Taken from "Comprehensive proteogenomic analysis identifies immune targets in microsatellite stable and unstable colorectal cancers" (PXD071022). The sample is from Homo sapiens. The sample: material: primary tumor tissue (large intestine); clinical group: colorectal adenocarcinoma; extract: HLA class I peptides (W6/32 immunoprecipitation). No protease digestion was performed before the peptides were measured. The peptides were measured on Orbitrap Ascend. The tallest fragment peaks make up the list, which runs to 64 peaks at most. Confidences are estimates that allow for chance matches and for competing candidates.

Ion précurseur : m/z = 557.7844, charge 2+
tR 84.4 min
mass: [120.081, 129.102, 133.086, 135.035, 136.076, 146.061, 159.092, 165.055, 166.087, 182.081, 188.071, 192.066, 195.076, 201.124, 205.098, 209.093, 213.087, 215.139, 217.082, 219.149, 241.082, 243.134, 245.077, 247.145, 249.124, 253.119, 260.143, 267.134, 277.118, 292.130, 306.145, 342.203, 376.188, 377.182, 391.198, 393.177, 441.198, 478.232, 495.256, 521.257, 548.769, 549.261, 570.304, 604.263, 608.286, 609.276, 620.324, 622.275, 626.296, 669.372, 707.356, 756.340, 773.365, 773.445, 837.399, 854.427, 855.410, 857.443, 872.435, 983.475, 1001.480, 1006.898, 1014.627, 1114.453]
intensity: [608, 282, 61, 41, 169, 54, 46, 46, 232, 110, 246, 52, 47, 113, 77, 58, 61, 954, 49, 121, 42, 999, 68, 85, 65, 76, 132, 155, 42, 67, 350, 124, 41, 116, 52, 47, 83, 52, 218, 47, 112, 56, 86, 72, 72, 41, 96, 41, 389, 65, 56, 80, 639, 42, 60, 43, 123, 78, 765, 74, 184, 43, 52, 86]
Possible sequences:
* IEVFMKNSF, probability 99%
Mods: none; Formula: C52H79N11O14S; Monoisotopic mass: 1113.5529 Da; Precursor error: +1.2 ppm; Explained intensity: 63%; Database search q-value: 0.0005; Neutral mass: 1113.554 Da
Peak identities:
120.081: imm F
166.087: y1+
215.139: a2+
219.149: internal VF-CO
243.134: b2+
247.145: internal VF
253.119: y2+
260.143: internal MK
342.203: b3+
376.188: internal EVF
478.232: y4-NH3+
495.256: y4+
521.257: internal FMKN
608.286: y5-H2O+
609.276: y5-NH3+
626.296: y5+
756.340: y6-NH3+
773.365: y6+
854.427: y7-H2O+
855.410: y7-NH3+
872.435: y7+
983.475: y8-H2O+
1001.480: y8+